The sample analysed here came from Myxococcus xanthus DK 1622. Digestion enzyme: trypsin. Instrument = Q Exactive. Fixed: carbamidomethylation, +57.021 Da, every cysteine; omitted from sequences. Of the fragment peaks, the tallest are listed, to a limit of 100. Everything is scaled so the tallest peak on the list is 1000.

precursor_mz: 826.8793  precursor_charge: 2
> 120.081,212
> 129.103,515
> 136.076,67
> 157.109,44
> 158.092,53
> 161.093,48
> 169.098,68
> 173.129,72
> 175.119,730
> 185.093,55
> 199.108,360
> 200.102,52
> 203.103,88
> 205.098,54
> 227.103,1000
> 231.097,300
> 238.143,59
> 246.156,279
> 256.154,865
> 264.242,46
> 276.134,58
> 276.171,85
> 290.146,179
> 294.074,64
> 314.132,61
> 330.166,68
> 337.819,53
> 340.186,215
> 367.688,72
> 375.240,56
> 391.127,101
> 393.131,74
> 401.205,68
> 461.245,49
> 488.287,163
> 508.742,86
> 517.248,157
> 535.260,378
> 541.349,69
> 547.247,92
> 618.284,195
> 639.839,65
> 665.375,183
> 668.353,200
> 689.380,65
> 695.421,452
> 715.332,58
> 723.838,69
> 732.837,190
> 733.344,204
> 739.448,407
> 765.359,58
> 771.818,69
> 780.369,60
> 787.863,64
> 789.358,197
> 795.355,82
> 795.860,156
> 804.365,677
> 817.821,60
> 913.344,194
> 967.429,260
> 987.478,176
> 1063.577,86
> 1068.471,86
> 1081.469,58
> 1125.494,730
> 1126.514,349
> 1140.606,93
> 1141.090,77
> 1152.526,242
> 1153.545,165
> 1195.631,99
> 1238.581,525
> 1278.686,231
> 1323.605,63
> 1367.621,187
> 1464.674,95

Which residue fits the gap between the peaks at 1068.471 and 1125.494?
The peaks are 57.023 apart, matching glycine (G) with residue mass 57.021.

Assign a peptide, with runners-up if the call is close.
TSPELGTYWAQEDR, probability 99%

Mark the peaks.
imm(Y) at 136.076, y1-H2O at 157.109, y1-NH3 at 158.092, a2 at 161.093, y1 at 175.119, y2 at 290.146, int. SPE at 314.132, int. PEL at 340.186, int. ELGT at 401.205, y4 at 547.247, y5 at 618.284, y12-H2O++ at 723.838, y12++ at 732.837, y12++ isotope at 733.344, y6 at 804.365, y7 at 967.429, y8 at 1068.471, y9 at 1125.494, y10 at 1238.581, y11 at 1367.621, y12 at 1464.674